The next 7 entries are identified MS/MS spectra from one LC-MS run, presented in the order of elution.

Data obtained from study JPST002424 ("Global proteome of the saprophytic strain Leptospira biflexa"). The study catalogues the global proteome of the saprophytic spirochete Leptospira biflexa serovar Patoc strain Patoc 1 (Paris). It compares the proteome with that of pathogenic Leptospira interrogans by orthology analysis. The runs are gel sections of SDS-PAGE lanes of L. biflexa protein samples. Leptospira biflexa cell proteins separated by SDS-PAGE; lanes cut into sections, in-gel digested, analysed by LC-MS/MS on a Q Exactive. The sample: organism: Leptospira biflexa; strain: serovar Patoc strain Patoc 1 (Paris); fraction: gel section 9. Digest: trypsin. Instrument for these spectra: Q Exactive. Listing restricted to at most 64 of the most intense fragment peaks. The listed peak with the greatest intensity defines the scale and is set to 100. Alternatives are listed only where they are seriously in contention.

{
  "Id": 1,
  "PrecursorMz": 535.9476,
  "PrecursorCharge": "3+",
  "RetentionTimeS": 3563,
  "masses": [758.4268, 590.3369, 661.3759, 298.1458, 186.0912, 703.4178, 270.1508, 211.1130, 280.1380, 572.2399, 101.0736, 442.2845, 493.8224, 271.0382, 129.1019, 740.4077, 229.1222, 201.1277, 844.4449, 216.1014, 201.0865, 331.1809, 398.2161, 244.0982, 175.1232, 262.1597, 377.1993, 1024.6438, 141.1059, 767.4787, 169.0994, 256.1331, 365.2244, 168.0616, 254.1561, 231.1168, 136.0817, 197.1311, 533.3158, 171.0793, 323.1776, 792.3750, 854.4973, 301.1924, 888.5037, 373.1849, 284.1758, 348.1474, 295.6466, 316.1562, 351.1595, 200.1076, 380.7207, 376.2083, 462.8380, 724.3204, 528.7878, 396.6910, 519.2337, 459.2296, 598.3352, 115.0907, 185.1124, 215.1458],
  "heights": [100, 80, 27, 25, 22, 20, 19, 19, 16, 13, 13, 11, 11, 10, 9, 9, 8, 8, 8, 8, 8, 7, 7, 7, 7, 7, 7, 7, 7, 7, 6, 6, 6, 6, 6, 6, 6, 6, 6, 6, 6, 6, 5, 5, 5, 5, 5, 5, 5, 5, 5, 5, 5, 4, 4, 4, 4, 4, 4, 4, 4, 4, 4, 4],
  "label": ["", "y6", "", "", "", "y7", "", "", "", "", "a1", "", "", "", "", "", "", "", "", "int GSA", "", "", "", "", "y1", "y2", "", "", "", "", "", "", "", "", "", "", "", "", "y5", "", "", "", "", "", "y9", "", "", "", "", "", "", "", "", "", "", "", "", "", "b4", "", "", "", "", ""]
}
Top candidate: QFDQAQGQLGSALSR (0.99)
Molecular formula: C67H108N22O24
Precursor mass error: +18.8 ppm
Intensity explained: 22%
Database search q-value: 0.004
Measured neutral mass: 1604.821 Da
Residues whose order the peaks leave open: Q1-Q4, A5-Q6, G7-Q8, S11-L13

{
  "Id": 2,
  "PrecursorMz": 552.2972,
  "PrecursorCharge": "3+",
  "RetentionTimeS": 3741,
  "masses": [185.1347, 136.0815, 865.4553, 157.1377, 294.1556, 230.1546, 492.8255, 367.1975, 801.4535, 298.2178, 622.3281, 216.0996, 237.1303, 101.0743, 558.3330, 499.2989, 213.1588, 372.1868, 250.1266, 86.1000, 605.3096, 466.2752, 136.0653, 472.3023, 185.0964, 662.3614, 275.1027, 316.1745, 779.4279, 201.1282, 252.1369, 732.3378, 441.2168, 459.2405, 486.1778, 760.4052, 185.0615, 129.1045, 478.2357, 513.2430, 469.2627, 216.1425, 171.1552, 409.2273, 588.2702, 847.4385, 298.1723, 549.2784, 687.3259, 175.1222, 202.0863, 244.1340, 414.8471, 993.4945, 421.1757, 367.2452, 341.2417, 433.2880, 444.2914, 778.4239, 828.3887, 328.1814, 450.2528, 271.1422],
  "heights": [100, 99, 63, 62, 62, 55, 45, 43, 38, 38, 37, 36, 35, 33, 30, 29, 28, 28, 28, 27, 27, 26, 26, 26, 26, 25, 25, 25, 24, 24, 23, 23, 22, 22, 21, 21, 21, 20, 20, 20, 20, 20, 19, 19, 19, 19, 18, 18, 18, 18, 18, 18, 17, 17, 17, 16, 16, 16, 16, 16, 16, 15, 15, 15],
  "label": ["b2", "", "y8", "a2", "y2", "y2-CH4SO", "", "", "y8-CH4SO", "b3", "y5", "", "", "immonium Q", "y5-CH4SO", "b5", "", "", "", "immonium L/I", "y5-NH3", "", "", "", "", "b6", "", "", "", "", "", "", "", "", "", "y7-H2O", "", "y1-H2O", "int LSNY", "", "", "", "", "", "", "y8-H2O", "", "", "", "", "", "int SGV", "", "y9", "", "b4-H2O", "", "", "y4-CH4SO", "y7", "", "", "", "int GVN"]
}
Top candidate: LALSNYQSGVNTIM(+15.99)K (0.99)
Molecular formula: C71H119N19O24S
Precursor mass error: +18.2 ppm
Intensity explained: 45%
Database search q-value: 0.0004
Measured neutral mass: 1653.870 Da
Residues whose order the peaks leave open: L1-A2, S4-N5, G9-V10, N11-I13, M14-K15

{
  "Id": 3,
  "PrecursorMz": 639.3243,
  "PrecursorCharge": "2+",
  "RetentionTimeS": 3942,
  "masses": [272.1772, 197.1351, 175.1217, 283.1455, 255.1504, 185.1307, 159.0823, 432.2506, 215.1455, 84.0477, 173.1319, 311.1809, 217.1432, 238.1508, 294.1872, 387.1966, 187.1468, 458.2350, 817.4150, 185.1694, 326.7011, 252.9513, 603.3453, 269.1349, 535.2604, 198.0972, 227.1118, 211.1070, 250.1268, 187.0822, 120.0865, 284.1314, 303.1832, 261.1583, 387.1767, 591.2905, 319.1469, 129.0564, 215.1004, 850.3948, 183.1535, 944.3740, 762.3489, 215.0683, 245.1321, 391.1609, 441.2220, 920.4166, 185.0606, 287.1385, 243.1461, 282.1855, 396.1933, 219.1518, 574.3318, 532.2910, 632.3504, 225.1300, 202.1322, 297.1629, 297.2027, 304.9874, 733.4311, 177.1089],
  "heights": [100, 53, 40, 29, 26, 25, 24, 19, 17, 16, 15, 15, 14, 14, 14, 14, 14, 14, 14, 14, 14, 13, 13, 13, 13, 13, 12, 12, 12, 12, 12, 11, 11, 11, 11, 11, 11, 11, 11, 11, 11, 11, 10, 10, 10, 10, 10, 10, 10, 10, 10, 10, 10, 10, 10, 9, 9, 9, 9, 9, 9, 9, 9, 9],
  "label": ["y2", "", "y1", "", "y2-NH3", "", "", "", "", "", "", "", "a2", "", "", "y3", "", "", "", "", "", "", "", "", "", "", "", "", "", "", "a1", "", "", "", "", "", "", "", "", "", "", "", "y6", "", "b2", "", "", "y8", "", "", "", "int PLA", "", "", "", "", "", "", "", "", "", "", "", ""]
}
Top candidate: FPLASPYDDPR (0.99)
Molecular formula: C59H84N14O18
Precursor mass error: +19.7 ppm
Intensity explained: 26%
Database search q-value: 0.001
Measured neutral mass: 1276.634 Da
Residues whose order the peaks leave open: F1-P2, A4-S5, P6-D8

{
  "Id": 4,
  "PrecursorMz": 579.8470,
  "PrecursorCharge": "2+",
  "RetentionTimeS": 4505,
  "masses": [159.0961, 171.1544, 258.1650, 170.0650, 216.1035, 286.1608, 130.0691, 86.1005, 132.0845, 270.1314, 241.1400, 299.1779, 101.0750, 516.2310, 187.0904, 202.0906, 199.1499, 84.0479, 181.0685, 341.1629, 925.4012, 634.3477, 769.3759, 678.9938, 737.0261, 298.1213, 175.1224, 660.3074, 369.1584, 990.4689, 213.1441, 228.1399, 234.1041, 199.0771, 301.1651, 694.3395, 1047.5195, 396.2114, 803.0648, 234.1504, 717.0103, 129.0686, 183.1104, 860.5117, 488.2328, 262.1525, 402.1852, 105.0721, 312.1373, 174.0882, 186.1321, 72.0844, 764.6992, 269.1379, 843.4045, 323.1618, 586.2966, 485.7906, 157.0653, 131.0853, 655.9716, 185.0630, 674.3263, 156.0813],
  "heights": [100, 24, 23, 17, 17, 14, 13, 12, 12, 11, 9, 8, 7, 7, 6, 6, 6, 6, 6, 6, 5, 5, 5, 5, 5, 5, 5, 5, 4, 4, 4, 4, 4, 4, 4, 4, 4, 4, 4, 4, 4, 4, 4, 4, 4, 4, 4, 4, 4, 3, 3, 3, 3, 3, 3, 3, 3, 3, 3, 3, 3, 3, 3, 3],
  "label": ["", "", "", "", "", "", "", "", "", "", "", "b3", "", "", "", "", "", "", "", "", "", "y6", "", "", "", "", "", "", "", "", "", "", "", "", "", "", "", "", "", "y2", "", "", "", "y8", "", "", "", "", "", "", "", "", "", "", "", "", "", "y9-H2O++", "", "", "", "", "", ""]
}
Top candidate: GLQLISEAISK (0.90)
Molecular formula: C51H91N13O17
Precursor mass error: +12.0 ppm
Intensity explained: 5%
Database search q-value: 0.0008
Measured neutral mass: 1157.679 Da
Residues whose order the peaks leave open: G1-Q3, S6-I9, S10-K11

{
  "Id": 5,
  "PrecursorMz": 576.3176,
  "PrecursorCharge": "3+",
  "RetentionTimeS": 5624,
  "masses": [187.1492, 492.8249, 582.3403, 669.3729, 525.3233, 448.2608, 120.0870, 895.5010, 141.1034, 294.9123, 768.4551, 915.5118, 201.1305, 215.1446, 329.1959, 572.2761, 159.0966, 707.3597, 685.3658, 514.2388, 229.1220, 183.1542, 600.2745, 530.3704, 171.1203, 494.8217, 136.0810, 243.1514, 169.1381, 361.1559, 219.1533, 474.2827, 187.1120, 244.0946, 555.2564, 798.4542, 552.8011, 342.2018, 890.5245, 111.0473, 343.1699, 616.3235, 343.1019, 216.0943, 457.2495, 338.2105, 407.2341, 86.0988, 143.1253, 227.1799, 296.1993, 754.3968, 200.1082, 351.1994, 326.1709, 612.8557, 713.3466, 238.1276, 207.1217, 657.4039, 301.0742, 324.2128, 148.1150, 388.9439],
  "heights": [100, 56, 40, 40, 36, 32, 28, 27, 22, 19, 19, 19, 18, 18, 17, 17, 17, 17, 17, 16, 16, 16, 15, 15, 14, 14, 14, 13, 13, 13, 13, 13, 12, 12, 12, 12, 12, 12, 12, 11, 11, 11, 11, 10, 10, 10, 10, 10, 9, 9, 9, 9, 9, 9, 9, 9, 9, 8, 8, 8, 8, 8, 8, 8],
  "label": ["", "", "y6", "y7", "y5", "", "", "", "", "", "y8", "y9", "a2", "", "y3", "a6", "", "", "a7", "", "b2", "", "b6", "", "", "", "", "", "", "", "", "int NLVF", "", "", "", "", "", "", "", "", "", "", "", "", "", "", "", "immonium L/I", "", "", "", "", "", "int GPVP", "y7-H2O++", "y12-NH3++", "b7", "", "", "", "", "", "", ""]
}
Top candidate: IDADANLVFVSGPVPGR (0.99)
Molecular formula: C77H123N21O24
Precursor mass error: +15.0 ppm
Intensity explained: 29%
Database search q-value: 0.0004
Measured neutral mass: 1725.931 Da
Residues whose order the peaks leave open: I1-D2, A3-N6, P13-V14, P15-R17

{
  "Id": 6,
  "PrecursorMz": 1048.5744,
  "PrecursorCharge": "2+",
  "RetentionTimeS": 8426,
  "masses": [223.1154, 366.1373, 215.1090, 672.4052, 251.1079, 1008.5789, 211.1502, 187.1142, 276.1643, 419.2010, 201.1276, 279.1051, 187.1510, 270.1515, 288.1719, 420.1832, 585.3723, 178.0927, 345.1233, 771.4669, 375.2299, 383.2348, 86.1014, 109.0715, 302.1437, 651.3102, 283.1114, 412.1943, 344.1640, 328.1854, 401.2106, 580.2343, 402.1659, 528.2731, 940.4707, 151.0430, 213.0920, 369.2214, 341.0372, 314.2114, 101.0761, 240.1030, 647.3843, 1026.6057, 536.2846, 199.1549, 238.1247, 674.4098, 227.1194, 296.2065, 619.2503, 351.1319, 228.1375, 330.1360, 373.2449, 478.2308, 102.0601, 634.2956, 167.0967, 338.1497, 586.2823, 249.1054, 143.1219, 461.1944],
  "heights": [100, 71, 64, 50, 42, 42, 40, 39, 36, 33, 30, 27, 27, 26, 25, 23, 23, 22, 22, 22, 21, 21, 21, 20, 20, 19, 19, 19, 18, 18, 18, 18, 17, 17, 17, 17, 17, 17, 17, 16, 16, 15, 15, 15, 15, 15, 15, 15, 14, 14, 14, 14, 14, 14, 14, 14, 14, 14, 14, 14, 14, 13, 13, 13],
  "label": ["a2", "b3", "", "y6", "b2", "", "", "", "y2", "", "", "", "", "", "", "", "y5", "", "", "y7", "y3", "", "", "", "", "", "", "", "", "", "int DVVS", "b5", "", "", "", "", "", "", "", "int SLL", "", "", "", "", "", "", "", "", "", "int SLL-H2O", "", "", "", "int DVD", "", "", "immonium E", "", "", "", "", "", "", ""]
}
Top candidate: SYDVDVVSSLLFVSPIVEK (0.90)
Molecular formula: C97H154N20O31
Precursor mass error: +12.1 ppm
Intensity explained: 31%
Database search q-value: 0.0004
Measured neutral mass: 2095.134 Da
Residues whose order the peaks leave open: S1-Y2, V4-D5, V6-F12, P15-I16, E18-K19

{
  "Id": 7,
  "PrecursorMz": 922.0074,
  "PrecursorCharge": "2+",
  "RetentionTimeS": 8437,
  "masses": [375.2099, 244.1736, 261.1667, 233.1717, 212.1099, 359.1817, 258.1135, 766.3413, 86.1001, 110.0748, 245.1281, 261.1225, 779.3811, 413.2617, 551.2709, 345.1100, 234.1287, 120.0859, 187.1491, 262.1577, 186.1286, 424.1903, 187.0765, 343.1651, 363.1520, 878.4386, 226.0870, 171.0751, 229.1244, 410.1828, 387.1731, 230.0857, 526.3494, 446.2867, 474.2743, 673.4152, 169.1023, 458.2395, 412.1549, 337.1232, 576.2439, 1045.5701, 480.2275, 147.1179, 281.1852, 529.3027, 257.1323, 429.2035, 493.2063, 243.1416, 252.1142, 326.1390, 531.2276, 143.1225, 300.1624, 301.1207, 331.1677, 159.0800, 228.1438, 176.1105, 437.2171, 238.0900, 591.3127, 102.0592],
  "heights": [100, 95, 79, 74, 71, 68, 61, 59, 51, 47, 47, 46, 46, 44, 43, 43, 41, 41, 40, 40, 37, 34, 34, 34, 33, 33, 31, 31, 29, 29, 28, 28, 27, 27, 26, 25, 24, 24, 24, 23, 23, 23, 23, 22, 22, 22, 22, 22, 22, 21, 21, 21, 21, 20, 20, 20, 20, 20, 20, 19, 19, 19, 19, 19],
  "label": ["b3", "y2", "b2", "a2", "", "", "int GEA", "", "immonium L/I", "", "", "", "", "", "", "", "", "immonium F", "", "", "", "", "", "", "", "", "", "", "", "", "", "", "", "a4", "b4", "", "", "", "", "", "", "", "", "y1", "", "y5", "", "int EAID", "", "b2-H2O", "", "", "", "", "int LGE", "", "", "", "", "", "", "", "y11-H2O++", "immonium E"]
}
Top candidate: IFNVLGEAIDELGDLPK (0.90)
Molecular formula: C84H135N19O27
Precursor mass error: +12.3 ppm
Intensity explained: 32%
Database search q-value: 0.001
Measured neutral mass: 1842.000 Da
Residues whose order the peaks leave open: I1-F2, L5-L12, G13-L15